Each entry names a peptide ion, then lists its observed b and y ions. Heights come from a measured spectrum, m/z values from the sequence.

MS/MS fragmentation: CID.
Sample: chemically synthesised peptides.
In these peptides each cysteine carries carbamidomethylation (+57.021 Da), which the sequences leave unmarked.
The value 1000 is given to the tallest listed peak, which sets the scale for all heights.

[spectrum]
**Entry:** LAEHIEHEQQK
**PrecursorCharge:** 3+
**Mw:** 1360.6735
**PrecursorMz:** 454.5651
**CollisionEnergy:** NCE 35
mz	I(rel)	Annotation
138.089	3	y2++
147.113	13	y1
185.128	97	b2
202.119	7	y3++
226.119	8	b4++
275.171	13	y2
282.661	2	b5++
314.171	22	b3
335.169	114	y5++
347.182	15	b6++
399.691	34	y6++
403.230	38	y3
415.711	130	b7++
480.233	80	b8++
524.762	193	y8++
532.273	106	y4
544.262	39	b9++
564.314	22	b5
589.283	856	y9++
608.291	70	b10++
624.802	1000	y10++
669.331	52	y5
693.357	34	b6
798.374	36	y6
830.416	8	b7
911.458	21	y7
959.458	6	b8
1048.517	2	y8
1087.517	3	b9

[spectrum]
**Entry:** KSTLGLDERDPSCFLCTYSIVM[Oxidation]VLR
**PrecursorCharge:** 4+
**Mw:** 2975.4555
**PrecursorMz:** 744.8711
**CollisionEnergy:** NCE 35
mz	I(rel)	Annotation
216.134	3	b2
244.147	11	b5++
267.657	9	y4++
288.203	158	y2
317.182	59	b3
317.191	59	y5++
334.186	23	b9+++
358.203	6	b7++
372.528	6	b10+++
373.733	50	y6++
387.271	118	y3
417.249	78	y7++
430.266	11	b4
487.233	27	b13+++
487.287	27	b5
498.781	52	y8++
534.307	346	y4
536.256	69	b14+++
549.305	40	y9++
558.288	38	b10++
573.951	170	b15+++
600.372	47	b6
606.815	24	b11++
627.294	99	b16+++
629.320	101	y10++
633.375	1000	y5
650.331	65	b12++
660.977	63	b17+++
685.862	86	y11++
711.681	52	y17+++
715.331	280	b18+++
715.398	280	b7
730.346	316	b13++
746.459	3	y6
754.695	30	y18+++
759.396	22	y12++
782.036	37	b20+++
793.038	10	y19+++
803.880	393	b14++
815.059	321	b21+++
830.732	52	y20+++
833.491	679	y7
839.412	42	y13++
844.441	67	b8
849.740	41	y21+++
860.422	532	b15++
864.071	164	b22+++
882.928	45	y14++
887.434	36	y22+++
931.454	56	y15++
934.789	668	b24+++
940.438	319	b16++
950.127	73	y24+++
988.968	27	y16++
990.961	579	b17++
996.555	177	y8
1000.542	40	b9
1067.018	12	y17++
1072.493	329	b18++
1097.602	62	y9
1116.009	286	b19++
1131.539	11	y18++
1172.551	266	b20++
1212.622	6	b11
1222.085	36	b21++
1245.595	16	y20++
1257.633	32	y10
1295.603	56	b22++
1299.654	2	b12
1330.648	2	y22++
1345.137	48	b23++
1370.717	2	y11
1401.679	1	b24++
1517.786	1	y12
1677.816	1	y13
1719.837	1	b15
1879.868	1	b16

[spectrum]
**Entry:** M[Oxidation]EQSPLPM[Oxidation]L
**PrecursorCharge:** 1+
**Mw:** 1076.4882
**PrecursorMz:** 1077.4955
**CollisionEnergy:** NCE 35
mz	I(rel)	Annotation
376.190	570	y3
405.144	34	b3
489.274	27	y4
492.176	108	b4
586.327	797	y5
589.229	27	b5
673.359	244	y6
702.313	1000	b6
799.365	19	b7
801.417	109	y7
930.460	6	y8
946.401	246	b8

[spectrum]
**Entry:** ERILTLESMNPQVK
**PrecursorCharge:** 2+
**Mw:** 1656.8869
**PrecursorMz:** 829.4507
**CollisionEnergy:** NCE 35
mz	I(rel)	Annotation
246.181	85	y2
286.151	21	b2
374.240	29	y3
399.235	24	b3
402.208	37	y7++
428.250	25	b7++
471.293	449	y4
512.319	96	b4
523.271	37	y9++
585.336	152	y5
594.308	32	b10++
613.367	63	b5
630.337	37	y11++
706.864	143	b12++
716.376	182	y6
726.451	143	b6
756.398	330	b13++
764.929	814	y13++
803.408	337	y7
855.493	257	b7
932.451	121	y8
942.525	80	b8
1045.535	112	y9
1073.566	288	b9
1146.582	85	y10
1187.609	1000	b10
1259.666	56	y11
1284.662	36	b11
1372.750	68	y12
1412.720	295	b12
1511.789	264	b13
1528.852	32	y13

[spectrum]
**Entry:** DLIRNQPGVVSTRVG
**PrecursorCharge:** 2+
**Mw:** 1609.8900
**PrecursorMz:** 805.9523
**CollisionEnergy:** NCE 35
mz	I(rel)	Annotation
229.118	2	b2
331.209	4	y3
342.202	5	b3
359.216	1	y7++
419.233	1	b7++
432.257	13	y4
436.253	3	y9++
497.277	17	b9++
498.303	28	b4
500.283	5	y10++
519.289	39	y5
557.304	3	y11++
590.328	12	b11++
612.346	26	b5
618.357	65	y6
635.355	17	y12++
691.897	29	y13++
717.425	17	y7
718.902	142	b13++
740.405	87	b6
748.439	1000	y14++
768.436	110	b14++
774.447	37	y8
837.458	4	b7
871.500	179	y9
894.479	12	b8
993.548	53	b9
999.558	45	y10
1092.616	64	b10
1113.601	88	y11
1179.648	15	b11
1269.702	1	y12
1280.696	11	b12
1436.797	1	b13

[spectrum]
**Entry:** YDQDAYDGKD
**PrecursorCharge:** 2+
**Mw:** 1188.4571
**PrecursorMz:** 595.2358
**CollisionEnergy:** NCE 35
mz	I(rel)	Annotation
262.140	85	y2
279.098	470	b2
319.161	617	y3
334.648	9	y6++
407.156	313	b3
434.188	839	y4
456.191	388	y8++
513.704	58	y9++
522.183	474	b4
528.717	218	b9++
597.251	1	y5
668.289	662	y6
756.284	581	b6
783.316	1000	y7
871.310	515	b7
911.374	821	y8
928.332	119	b8
1026.401	281	y9
1056.427	70	b9

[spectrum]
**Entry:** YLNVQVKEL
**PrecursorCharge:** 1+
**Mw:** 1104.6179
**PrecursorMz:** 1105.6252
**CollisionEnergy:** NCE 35
mz	I(rel)	Annotation
389.239	35	y3
391.198	100	b3
488.308	99	y4
490.266	146	b4
616.366	89	y5
618.325	174	b5
715.435	74	y6
717.393	422	b6
829.478	139	y7
845.488	128	b7
942.562	11	y8
974.531	1000	b8

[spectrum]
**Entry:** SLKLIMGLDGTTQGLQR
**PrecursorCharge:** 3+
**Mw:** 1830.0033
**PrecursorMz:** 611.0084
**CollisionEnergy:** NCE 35
mz	I(rel)	Annotation
175.119	44	y1
201.123	23	b2
208.634	3	y3++
237.145	2	y4++
278.197	4	b5++
301.174	36	y5++
303.178	298	y2
329.218	58	b3
351.698	98	y6++
372.228	34	b7++
402.222	92	y7++
416.262	127	y3
428.770	179	b8++
430.733	156	y8++
442.302	44	b4
473.283	1000	y4
486.283	166	b9++
488.246	249	y9++
514.794	78	b10++
544.788	75	y10++
555.386	301	b5
565.318	276	b11++
573.299	292	y11++
601.342	858	y5
615.842	12	b12++
638.819	140	y12++
679.871	607	b13++
686.427	281	b6
695.361	53	y13++
702.389	446	y6
708.382	146	b14++
743.448	201	b7
751.903	48	y14++
764.924	354	b15++
803.437	170	y7
815.951	157	y15++
828.953	502	b16++
856.532	311	b8
860.458	127	y8
872.493	22	y16++
971.559	215	b9
975.485	180	y9
1028.581	61	b10
1129.629	63	b11
1145.591	5	y11
1230.676	51	b12
1358.735	3	b13
1415.756	4	b14
1528.840	5	b15

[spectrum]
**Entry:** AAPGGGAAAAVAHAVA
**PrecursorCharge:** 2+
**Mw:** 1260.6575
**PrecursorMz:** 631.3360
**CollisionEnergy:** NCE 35
mz	I(rel)	Annotation
189.123	1	y2
240.134	1	b3
260.160	3	y3
297.156	3	b4
354.177	4	b5
355.203	1	y8++
397.219	13	y4
411.199	7	b6
426.240	1	y10++
468.257	19	y5
482.236	17	b7
483.262	4	y12++
501.759	33	b13++
537.278	163	b14++
553.273	26	b8
560.299	1000	y14++
567.325	25	y6
586.812	808	b15++
595.817	11	y15++
624.310	6	b9
638.362	12	y7
695.347	26	b10
709.399	24	y8
780.436	21	y9
794.416	20	b11
851.473	6	y10
865.453	13	b12
908.495	9	y11
965.516	8	y12
1002.512	11	b13
1022.538	7	y13
1073.549	29	b14
1119.591	8	y14
1172.617	1	b15

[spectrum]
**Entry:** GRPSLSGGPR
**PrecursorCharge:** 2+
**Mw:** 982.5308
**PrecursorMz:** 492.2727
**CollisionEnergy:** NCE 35
mz	I(rel)	Annotation
175.119	30	y1
214.130	188	b2
237.127	35	y5++
256.153	7	b5++
272.172	12	y2
293.669	5	y6++
311.183	4	b3
328.180	7	b7++
329.193	23	y3
337.185	5	y7++
385.711	327	y8++
386.215	327	y4
398.215	18	b4
405.217	20	b9++
463.762	12	y9++
473.247	127	y5
511.299	49	b5
586.331	63	y6
598.331	33	b6
655.352	70	b7
673.363	77	y7
712.374	137	b8
770.416	1000	y8
809.426	47	b9

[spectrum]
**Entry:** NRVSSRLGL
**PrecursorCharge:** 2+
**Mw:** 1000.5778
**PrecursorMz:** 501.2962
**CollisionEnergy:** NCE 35
mz	I(rel)	Annotation
189.123	38	y2
229.130	6	b4++
271.151	52	b2
273.174	1	y5++
302.207	14	y3
350.696	99	b6++
366.224	3	y7++
370.220	41	b3
407.238	19	b7++
435.749	270	b8++
444.275	1000	y8++
457.252	33	b4
458.309	27	y4
544.284	17	b5
545.341	40	y5
632.373	132	y6
700.385	4	b6
731.441	159	y7
870.490	21	b8
887.542	41	y8